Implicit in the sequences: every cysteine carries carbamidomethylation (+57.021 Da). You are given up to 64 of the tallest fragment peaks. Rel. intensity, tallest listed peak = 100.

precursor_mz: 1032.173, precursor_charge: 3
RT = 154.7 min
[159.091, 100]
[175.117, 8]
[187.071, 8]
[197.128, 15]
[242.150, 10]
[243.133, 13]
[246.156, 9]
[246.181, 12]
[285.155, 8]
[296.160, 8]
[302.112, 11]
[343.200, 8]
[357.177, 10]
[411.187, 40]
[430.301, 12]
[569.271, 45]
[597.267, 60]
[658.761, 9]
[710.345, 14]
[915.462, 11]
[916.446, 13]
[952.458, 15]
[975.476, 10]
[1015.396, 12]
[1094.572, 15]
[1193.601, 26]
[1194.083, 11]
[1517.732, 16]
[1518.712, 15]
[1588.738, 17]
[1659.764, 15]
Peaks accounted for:
m/z 159.091: immonium W
m/z 187.071: internal AD
m/z 197.128: a2
m/z 242.150: internal GLA
m/z 243.133: internal IE
m/z 246.181: y2
m/z 296.160: b3
m/z 302.112: internal DW
m/z 357.177: internal DGLA
m/z 411.187: b4
m/z 569.271: a5
m/z 597.267: b5
m/z 710.345: b6
m/z 915.462: y18^2
m/z 1517.732: y14
m/z 1588.738: y15
m/z 1659.764: y16
Peptide candidates: {"[Gln->pyro-Glu]-QIADWIIEVVDGLAANGEDANEAVEDKVK": "90%"}
Elemental formula: C135H212N34O49 | Share of listed intensity explained: 70% | Protein match: Serine hydroxymethyltransferase (glyA1, Q5LPA8) | Residues the ladder does not order: Q1-A3, I7-D11, G12-L13, N16-K27, V28-K29

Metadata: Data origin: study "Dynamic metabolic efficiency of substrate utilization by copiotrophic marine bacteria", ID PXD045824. Species listed for the study: Alteromonas macleodii and Ruegeria pomeroyi DSS-3. Sample conditions: strain: DSS-3; material: cells; medium: acetate. Digestion enzyme: trypsin. The instrument in this experiment was Orbitrap Fusion.